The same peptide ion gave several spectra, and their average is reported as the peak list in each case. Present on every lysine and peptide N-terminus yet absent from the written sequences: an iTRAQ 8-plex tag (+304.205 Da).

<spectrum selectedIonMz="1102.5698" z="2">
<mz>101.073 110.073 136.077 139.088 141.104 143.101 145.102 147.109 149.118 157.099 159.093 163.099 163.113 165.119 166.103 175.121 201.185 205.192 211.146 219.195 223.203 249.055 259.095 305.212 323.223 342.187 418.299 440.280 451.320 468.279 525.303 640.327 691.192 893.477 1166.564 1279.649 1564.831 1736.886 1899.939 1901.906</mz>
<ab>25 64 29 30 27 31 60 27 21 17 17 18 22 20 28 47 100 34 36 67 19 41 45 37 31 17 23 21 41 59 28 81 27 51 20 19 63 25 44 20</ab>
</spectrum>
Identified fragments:
ion	m/z
y(1) +R	175.121
y(8)	893.477
y(11) +ASD	1166.564
y(12) +L	1279.649
y(15) +ATL	1564.831
y(17) +GN[Deamidated]	1736.886
b(1) +Y	468.279
b(2) +G	525.303
b(3) +N[Deamidated]	640.327
a(1)	440.280
internal GIGN	342.187
imm. Y	136.077
cleaved tag	305.212
Proposed peptide: YGN[Deamidated]ATLLASDMVFGIGNR
Confidence: fairly high, 90%
Could also be: none close
Modifications: deamidation on N3
Elemental formula: C90[13C]7H154N25[15N]O30S
Share of listed intensity explained: 35%
From protein: Glyoxylate carboligase (gcl, P0AEP7)
Species: Escherichia coli
Order taken from the database: A4-L6, A8-D10, M11-N17

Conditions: organism=Escherichia coli. Fragmentation type: HCD.